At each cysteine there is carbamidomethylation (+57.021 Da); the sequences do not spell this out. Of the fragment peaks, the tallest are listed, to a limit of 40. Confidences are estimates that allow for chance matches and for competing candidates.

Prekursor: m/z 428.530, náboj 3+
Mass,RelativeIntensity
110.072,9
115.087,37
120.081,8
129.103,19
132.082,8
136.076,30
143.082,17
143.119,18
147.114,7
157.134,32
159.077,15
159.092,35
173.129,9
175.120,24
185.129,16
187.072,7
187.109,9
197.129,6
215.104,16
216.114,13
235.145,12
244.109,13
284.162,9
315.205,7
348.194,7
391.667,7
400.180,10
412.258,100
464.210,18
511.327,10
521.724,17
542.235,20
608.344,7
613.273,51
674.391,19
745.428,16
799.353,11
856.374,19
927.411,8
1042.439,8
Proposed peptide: AAVDAGWADHDR 0.99
Matched intensity: 52% | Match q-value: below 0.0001 | Residues the ladder does not order: D9-D11
Explained peaks: {"y5": 613.27, "a2": 115.09, "imm W": 159.09, "y1": 175.12, "y4": 542.24, "y7": 856.37, "y8++": 464.21, "b2": 143.08, "y9++": 521.72, "int VD": 215.10, "int DA-CO": 159.08, "int GW": 244.11, "int GW-CO": 216.11, "y6": 799.35, "y6++": 400.18, "int VD-CO": 187.11, "imm H": 110.07, "y8": 927.41, "y9": 1042.44, "y6-NH3++": 391.67, "int DA": 187.07}

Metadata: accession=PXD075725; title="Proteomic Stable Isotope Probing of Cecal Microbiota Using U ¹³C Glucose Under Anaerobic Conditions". Conditions of this sample: organism: mouse cecal microbiota; treatment: 100% U-13C glucose labelling; medium: deoxygenated M9 medium with 0.3 g/L sodium thioglycolate; setting: anaerobic incubation. Cleavage enzyme: trypsin. Mass spectrometer Orbitrap Fusion Lumos, fragmentation HCD.